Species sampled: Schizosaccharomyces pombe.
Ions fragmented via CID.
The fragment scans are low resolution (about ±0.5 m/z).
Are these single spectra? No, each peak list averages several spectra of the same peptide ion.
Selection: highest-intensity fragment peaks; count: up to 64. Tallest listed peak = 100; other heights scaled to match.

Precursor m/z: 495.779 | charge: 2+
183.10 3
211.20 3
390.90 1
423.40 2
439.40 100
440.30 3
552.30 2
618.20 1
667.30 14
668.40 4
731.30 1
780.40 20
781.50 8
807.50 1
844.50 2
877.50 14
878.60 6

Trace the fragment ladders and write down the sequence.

In neutral form, the 2+ precursor at m/z 495.779 has a mass of 989.543 Da.

y-ion ladder, read starting at the C-terminus, from H2O plus a proton (19.018):
y 552.30: +533.28 = a gap, not read here
y 667.30: +115.00 = D
y 780.40: +113.10 = L/I
y 877.50: +97.10 = P
Mass difference, last y ion to MH+: 113.05 = L/I

b ladder, read from the N-terminal end, beginning with a proton (1.007):
b2 211.20: +210.19 = a gap that may be L/I + P (this step gives no order)
b 731.30: +520.10 = a gap, not read here
b 844.50: +113.20 = L/I
Gap between the last b ion and the whole peptide (MH+, less water): 128.04 = K/Q

Across the two ladders, b 731.30 to the complement of y 552.30: 292.04 = a gap that may be E + Y (this step gives no order)

Putting the steps together: LPLD(292.04 Da)L(K/Q). This is not a full sequence. Mass does not tell L from I, so L stands for either.

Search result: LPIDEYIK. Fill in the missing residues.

292.04 Da is EY, whose residues add up to 292.106.
Total: 989.543 Da calculated, 989.543 Da from the precursor.

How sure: 0.99
Peaks accounted for: 183.10: a2, 211.20: b2, 439.40: y7^2 or b4, 552.30: y4, 667.30: y5, 668.40: y5 isotope, 731.30: b6, 780.40: y6, 781.50: y6 isotope, 844.50: b7, 877.50: y7, 878.60: y7 isotope